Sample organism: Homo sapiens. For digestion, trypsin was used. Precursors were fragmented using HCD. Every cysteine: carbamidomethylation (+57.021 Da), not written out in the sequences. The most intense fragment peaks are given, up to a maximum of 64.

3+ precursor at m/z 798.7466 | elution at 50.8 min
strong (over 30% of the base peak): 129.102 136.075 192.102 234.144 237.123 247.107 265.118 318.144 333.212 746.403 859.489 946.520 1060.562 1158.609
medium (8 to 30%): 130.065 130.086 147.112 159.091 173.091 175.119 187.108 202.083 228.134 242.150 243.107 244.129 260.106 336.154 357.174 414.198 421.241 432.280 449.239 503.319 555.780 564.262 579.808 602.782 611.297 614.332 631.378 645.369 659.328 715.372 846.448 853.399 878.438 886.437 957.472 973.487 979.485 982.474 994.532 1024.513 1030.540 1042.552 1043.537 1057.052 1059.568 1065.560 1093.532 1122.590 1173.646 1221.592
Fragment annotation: 147.112 is y1 +K, 234.144 is y2 +S, 333.212 is y3 +V, 432.280 is y4 +V, 503.319 is y5 +A, 631.378 is y6 +Q, 746.403 is y7 +N(deam), 859.489 is y8 +L, 946.520 is y9 +S, 1060.562 is y10 +N, 1173.646 is y11 +L, 1065.560 is y19^2, 265.118 is b2 +YT, 336.154 is b3 +A, 449.239 is b4 +L, 564.262 is b5 +D, 878.438 is b7 +KW, 979.485 is b8 +T, 1093.532 is b9 +N, 1221.592 is b10 +Q, 611.297 is b10^2, 129.102 is y1-H2O, 130.086 is y1-NH3, 421.241 is y8-H2O^2, 1042.552 is y10-H2O, 1043.537 is y10-NH3, 1057.052 is y19-NH3^2, 247.107 is b2-H2O, 318.144 is b3-H2O, 602.782 is b10-NH3^2, 659.328 is b11-NH3^2, 237.123 is a2, 173.091 is internal TA, 187.108 is internal VS, 202.083 is internal NS, 228.134 is internal LN, 242.150 is internal QL, 243.107 is internal NQ, 244.129 is internal DK, 357.174 is internal LN(deam)Q, 414.198 is internal N(deam)QAV, 136.075 is Y immonium, 159.091 is W immonium
Best hit: YTALDKWTNQLNSLN(deam)QAVVSK, 95%
PTMs: deamidation on N15
Elemental formula: C106H168N28O35
Calculated mass: 2393.2227 Da
Precursor error: -2.0 ppm
Matched intensity: 77%
Protein: COP9 signalosome complex subunit 2 (COPS2, P61201)
Residues: 421-441
Taxon: Homo sapiens
Precursor neutral mass: 2393.218 Da